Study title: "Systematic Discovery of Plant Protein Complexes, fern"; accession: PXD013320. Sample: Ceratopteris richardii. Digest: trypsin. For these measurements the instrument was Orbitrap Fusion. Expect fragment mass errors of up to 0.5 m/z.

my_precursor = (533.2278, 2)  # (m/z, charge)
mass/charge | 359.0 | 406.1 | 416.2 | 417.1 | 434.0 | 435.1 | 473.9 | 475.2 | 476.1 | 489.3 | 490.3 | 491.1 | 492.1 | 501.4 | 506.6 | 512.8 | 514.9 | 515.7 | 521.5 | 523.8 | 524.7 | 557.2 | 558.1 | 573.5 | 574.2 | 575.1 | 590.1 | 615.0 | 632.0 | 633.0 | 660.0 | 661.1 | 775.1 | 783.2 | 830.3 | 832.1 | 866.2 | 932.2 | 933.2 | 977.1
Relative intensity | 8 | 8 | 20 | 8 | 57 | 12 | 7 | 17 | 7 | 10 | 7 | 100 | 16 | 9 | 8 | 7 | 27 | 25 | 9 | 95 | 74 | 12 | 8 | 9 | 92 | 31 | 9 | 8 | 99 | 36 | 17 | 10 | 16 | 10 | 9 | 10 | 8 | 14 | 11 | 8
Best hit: AFSQPEDSNA
Match confidence: good
Formula: C44H64N12O19
Error: -0.0 ppm
Bond coverage: 3 of 9
From protein: Methenyltetrahydrofolate cyclohydrolase (KP509_29G084700, A0A8T2R9S2)
Position in protein: 296-305
Measured neutral mass: 1064.441 Da
Order not shown by the fragments: A1-Q4, P5-E6, S8-A10
Marked peaks:
y6: 632.0
b4: 434.0
b6: 660.0
b7: 775.1
y6-17: 615.0
y9-17: 977.1
b4-18: 416.2
precursor-18(2+): 523.8
b4 M+1: 435.1
y6 M+1: 633.0